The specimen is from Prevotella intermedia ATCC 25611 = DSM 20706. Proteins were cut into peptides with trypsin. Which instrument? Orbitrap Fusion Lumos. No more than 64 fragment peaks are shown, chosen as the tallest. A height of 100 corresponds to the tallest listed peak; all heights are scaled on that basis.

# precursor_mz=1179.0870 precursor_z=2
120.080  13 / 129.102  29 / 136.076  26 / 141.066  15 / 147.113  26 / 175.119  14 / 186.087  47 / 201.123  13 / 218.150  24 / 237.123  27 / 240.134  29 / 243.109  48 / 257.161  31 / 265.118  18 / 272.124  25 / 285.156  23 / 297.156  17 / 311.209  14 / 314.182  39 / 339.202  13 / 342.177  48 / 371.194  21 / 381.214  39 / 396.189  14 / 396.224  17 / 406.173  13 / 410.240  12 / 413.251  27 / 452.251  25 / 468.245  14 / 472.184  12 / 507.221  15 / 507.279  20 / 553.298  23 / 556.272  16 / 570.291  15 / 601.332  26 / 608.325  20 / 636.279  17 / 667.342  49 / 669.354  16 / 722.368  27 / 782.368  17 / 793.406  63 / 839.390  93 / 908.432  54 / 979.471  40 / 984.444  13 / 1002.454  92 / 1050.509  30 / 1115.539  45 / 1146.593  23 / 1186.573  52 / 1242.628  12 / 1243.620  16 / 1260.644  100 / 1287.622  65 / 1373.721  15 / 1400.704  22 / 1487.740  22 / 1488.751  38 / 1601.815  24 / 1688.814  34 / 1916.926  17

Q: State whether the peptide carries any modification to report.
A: No, there is none to report.

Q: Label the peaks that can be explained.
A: 147.11 -> y1 +K, 218.15 -> y2 +A, 381.21 -> y3 +Y, 452.25 -> y4 +A, 553.30 -> y5 +T, 667.34 -> y6 +N, 782.37 -> y7 +D, 839.39 -> y8 +G, 1002.45 -> y9 +Y, 1115.54 -> y10 +L, 1186.57 -> y11 +A, 1287.62 -> y12 +T, 1400.70 -> y13 +L, 1487.74 -> y14 +S, 1688.81 -> y16 +SN, 1916.93 -> y18 +DL, 186.09 -> b3 +GGA, 285.16 -> b4 +V, 342.18 -> b5 +G, 556.27 -> b7 +VD, 669.35 -> b8 +L, 1242.63 -> b14, 129.10 -> y1-H2O, 201.12 -> y2-NH3, 984.44 -> y9-H2O, 257.16 -> a4, 314.18 -> a5, 272.12 -> internal GVD, 371.19 -> internal VGVD, 136.08 -> imm. Y

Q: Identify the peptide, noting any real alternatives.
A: GGAVGVDLSNSLTALYGDNTAYAK - 99%
Looks chimeric with: TYGGQFTIDLPLAADANTGTTTK [z=2] - 265.12 -> b2, 507.22 -> b5, 507.28 -> y5, 608.33 -> y6, 722.37 -> y7, 793.41 -> y8, 908.43 -> y9, 979.47 -> y10, 1050.51 -> y11, 1260.64 -> y13, 1373.72 -> y14, 1488.75 -> y15